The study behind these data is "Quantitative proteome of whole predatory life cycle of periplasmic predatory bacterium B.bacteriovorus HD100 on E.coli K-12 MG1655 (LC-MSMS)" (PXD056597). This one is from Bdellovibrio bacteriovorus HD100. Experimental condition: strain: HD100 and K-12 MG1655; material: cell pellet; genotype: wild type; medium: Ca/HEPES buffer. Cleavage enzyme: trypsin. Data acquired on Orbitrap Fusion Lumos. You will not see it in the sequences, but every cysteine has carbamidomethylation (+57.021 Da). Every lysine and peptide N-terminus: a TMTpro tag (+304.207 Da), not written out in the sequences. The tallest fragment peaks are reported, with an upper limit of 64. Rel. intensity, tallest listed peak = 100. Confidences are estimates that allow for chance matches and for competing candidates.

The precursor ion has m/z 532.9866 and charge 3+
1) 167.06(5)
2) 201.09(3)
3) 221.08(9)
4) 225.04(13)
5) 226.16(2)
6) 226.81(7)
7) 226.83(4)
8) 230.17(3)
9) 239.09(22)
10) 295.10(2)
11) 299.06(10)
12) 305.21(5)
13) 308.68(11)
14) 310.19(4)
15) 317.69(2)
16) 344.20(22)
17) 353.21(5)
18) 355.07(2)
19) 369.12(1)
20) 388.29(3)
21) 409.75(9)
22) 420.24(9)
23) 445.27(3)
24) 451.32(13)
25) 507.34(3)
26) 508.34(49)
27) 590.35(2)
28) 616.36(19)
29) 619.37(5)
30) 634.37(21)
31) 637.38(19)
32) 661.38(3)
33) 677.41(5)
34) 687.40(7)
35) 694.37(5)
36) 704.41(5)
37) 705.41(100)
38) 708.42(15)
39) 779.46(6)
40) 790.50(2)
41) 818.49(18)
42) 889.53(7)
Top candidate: DLTALAAEGK
Match confidence: very strong
Other candidates: n/a
Modified residues: only the fixed ones
Theoretical neutral mass: 1595.9380 Da
Bonds covered: 8 of 9
Source protein: Chaperone protein ClpB (clpB, Q6MIV0)
Residues: 163-172
Taxon: Bdellovibrio bacteriovorus
Neutral mass: 1595.938 Da
Residues the ladder does not order: L2-T3
Labelled peaks:
mz,ion
201.09,int AE
226.16,y1++
305.21,intact tag
310.19,y3-H2O++
420.24,b1
451.32,y1
508.34,y2
616.36,b3-H2O
619.37,y3-H2O
634.37,b3
637.38,y3
677.41,a4
687.40,b4-H2O
705.41,b4
708.42,y4
779.46,y5
790.50,a5
818.49,b5
889.53,b6